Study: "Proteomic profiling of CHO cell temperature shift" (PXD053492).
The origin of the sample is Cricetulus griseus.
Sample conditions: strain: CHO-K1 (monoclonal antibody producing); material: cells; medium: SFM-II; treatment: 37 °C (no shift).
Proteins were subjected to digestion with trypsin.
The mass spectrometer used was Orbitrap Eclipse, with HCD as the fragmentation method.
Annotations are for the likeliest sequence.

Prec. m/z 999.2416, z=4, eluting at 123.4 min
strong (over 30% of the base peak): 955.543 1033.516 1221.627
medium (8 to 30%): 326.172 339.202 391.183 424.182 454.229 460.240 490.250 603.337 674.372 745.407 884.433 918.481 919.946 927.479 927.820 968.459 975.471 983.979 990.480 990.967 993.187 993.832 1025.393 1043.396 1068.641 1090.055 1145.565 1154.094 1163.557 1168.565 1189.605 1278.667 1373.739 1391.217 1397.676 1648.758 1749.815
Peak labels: 968.46 y8, 1168.57 y10 +SL, 1397.68 y12 +TQ, 884.43 y15^2+ +EQL, 919.95 y16^2+ +A, 983.98 y17^2+ +Q, 1033.52 y18^2+ +V, 1090.06 y19^2+ +L, 1154.09 y20^2+ +Q, 1189.61 y21^2+ +A, 1163.56 b11, 975.47 y17-17^2+, 326.17 internal PDL, 454.23 internal PDLQ
Peptide: LKEAEEAASSFPDLQAQLVQAEQLTQSLQEAAHQER
ID confidence: 0.90
Could also be: nothing close
Mods: none
Formula: C170H273N49O62
Explained intensity: 31%
Bonds covered: 11 of 35
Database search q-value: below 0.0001